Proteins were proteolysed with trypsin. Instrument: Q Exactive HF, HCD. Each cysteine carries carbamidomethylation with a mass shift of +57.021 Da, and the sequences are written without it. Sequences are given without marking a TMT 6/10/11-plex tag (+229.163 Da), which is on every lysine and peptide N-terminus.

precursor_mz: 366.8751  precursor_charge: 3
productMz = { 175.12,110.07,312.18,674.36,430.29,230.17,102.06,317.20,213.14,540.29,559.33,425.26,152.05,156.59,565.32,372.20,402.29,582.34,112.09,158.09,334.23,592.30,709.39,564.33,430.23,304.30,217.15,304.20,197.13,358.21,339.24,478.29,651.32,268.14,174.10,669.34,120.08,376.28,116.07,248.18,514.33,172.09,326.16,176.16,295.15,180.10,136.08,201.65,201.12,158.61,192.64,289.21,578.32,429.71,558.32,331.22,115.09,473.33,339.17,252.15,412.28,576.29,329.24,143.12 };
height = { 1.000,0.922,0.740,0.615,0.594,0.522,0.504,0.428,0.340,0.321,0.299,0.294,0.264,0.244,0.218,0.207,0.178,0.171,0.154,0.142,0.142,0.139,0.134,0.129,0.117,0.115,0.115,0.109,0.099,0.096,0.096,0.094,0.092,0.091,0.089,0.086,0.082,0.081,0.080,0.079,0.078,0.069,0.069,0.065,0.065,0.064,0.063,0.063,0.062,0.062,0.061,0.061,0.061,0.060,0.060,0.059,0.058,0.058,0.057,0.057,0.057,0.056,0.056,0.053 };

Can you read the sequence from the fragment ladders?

Precursor m/z 366.8751 at 3+ works out to 1097.603 Da neutral mass.

y ions in order from the C-terminus, measured from water plus a proton (19.018):
y1 175.12: +156.10 = R
y2 312.18: +137.06 = H
y3 425.26: +113.08 = L/I
y4 540.29: +115.03 = D
y5 669.34: +129.05 = E
MH+ exceeds the last y ion by 429.27, corresponding to possibly L/I + S, or T + V, after taking off the terminal +229.16 (order not shown)

b ladder, starting at 1.007 for a proton, read from the N-terminus:
b1 317.20: +316.19 = S with the terminal +229.16
b2 430.29: +113.09 = L/I
b3 559.33: +129.04 = E
b4 674.36: +115.03 = D
From the end of the b ladder to the whole peptide (MH+, less water): 406.24 = a stretch of undetermined residues

The matching peptide is SIEDLHR; 1097.603 Da is its calculated mass. Caveat: nothing in these steps tells L from I.

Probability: 99%
Fragment matches:
y1 175.12
imm. H 110.07
y2 312.18
b4 674.36
b2 430.29
tag ion 230.17
imm. E 102.06
b1 317.20
y3^2+ 213.14
y4 540.29
b3 559.33
y3 425.26
y2^2+ 156.59
a2 402.29
imm. R-17 112.09
y1-17 158.09
y5-18 651.32
y5 669.34
y5-18^2+ 326.16
y2-17 295.15
a1 289.21
b2-18 412.28